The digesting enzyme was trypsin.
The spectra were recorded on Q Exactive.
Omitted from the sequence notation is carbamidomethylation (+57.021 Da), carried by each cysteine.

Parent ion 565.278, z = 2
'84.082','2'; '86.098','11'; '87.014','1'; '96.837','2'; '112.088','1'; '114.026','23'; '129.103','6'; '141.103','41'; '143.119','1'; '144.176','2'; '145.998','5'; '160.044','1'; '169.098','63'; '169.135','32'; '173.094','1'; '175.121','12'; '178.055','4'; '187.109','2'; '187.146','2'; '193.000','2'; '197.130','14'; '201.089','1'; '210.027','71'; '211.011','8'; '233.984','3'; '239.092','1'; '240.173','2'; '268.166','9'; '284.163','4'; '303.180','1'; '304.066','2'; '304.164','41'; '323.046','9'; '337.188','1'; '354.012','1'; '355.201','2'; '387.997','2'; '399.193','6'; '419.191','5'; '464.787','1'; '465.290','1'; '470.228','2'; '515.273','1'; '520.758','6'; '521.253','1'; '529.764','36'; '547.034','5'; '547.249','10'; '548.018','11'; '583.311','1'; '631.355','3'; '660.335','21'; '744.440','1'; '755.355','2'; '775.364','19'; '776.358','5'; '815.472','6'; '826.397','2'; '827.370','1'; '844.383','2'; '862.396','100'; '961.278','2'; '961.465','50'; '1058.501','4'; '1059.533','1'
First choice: APVSDIQDER [0.99]
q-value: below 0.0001; Measured neutral mass: 1128.541 Da; Order not fixed by the main ion series: none
Peaks accounted for:
imm L/I: 86.098
imm R-NH3: 112.088
a2: 141.103
b2: 169.098
internal PV-CO: 169.135
y1: 175.121
internal VS: 187.109
internal PV: 197.130
a3: 240.173
b3: 268.166
internal PVS: 284.163
y2: 304.164
b4-H2O: 337.188
b4: 355.201
internal PVSD: 399.193
y3: 419.191
b5: 470.228
y9-H2O²⁺: 520.758
y9-NH3²⁺: 521.253
y9²⁺: 529.764
y4: 547.249
b6: 583.311
y5: 660.335
y6: 775.364
b8: 826.397
y7-H2O: 844.383
y7: 862.396
y8: 961.465